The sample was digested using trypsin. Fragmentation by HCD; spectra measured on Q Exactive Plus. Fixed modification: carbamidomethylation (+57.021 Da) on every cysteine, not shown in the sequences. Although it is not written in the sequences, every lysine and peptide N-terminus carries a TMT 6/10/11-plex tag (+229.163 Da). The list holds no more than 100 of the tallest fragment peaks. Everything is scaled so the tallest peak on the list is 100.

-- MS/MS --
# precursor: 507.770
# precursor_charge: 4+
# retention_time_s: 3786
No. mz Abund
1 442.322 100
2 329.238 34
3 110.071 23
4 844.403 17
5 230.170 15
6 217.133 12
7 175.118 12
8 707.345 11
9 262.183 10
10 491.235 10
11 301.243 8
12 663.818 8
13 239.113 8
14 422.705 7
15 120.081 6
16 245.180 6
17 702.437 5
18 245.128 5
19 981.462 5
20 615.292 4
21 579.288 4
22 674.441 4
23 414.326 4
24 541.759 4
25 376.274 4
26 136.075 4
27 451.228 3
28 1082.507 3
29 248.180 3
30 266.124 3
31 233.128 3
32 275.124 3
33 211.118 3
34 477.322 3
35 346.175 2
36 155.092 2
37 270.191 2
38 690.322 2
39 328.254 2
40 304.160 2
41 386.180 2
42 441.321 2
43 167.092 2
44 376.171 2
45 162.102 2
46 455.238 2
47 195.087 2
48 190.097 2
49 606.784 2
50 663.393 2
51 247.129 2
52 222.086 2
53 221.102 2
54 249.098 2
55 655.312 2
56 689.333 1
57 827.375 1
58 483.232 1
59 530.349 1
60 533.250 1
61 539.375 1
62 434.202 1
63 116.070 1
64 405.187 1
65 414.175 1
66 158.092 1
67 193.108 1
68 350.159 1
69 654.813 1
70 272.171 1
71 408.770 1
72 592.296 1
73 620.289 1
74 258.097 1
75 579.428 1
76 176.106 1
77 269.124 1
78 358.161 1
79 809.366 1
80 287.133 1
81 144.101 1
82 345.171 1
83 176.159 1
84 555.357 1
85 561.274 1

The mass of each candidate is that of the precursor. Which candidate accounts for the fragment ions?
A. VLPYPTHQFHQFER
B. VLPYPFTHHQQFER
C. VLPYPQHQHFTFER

VLPYPFTHHQQFER, labeled B. Totals of matched b and y ions: 10 for A, 17 for B and 9 for C.

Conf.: confident, 99%
Peak assignments:
m/z 175.12: y1 +R
m/z 304.16: y2 +E
m/z 451.23: y3 +F
m/z 579.29: y4 +Q
m/z 707.35: y5 +Q
m/z 844.40: y6 +H
m/z 422.71: y6^2
m/z 981.46: y7 +H
m/z 491.24: y7^2
m/z 1082.51: y8 +T
m/z 541.76: y8^2
m/z 615.29: y9^2 +F
m/z 663.82: y10^2 +P
m/z 329.24: b1 +V
m/z 442.32: b2 +L
m/z 539.38: b3 +P
m/z 702.44: b4 +Y
m/z 158.09: y1-NH3
m/z 287.13: y2-NH3
m/z 434.20: y3-NH3
m/z 561.27: y4-H2O
m/z 689.33: y5-H2O
m/z 690.32: y5-NH3
m/z 345.17: y5-H2O^2
m/z 827.38: y6-NH3
m/z 533.25: y8-NH3^2
m/z 606.78: y9-NH3^2
m/z 654.81: y10-H2O^2
m/z 655.31: y10-NH3^2
m/z 301.24: a1
m/z 414.33: a2
m/z 674.44: a4
m/z 211.12: internal-TH-CO
m/z 217.13: internal-PF-CO
m/z 221.10: internal-TH-H2O
m/z 239.11: internal-TH
m/z 245.13: internal-PF
m/z 247.13: internal-HH-CO
m/z 266.12: internal-HQ
m/z 275.12: internal-HH
m/z 346.18: internal-PFT
m/z 358.16: internal-THH-H2O
m/z 376.17: internal-THH
m/z 386.18: internal-FTH
m/z 483.23: internal-PFTH
m/z 620.29: internal-PFTHH
m/z 110.07: immonium H
m/z 120.08: immonium F
m/z 136.08: immonium Y
m/z 230.17: intact tag